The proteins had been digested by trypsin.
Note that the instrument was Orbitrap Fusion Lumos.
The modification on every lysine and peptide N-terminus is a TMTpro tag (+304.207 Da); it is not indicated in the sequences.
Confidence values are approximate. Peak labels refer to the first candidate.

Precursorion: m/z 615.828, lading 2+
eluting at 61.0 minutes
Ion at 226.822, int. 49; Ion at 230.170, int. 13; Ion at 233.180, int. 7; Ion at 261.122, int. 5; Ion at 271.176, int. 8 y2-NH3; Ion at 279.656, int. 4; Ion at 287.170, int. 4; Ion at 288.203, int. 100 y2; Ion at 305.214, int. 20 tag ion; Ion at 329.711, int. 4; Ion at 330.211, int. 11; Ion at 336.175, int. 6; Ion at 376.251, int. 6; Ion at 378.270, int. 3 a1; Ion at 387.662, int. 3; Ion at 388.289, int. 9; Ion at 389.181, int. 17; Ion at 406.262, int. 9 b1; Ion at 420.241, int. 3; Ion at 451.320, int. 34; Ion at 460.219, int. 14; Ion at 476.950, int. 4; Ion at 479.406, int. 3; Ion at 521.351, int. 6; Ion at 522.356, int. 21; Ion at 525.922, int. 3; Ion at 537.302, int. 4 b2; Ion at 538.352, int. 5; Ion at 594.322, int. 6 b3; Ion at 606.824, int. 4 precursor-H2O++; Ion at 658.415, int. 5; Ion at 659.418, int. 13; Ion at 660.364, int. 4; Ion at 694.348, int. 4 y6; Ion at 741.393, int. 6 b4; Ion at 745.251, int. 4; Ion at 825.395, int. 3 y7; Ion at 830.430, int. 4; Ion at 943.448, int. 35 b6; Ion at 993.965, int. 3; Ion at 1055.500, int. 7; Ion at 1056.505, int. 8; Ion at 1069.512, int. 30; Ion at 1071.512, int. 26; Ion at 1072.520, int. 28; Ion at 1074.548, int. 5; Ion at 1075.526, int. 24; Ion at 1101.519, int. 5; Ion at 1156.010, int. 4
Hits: {"TMGFSDLR": "high"}
Modifications: only the fixed ones; Explained intensity: 33%; Backbone bonds with an ion: 5 of 7; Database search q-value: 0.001; Observed mass: 1229.641 Da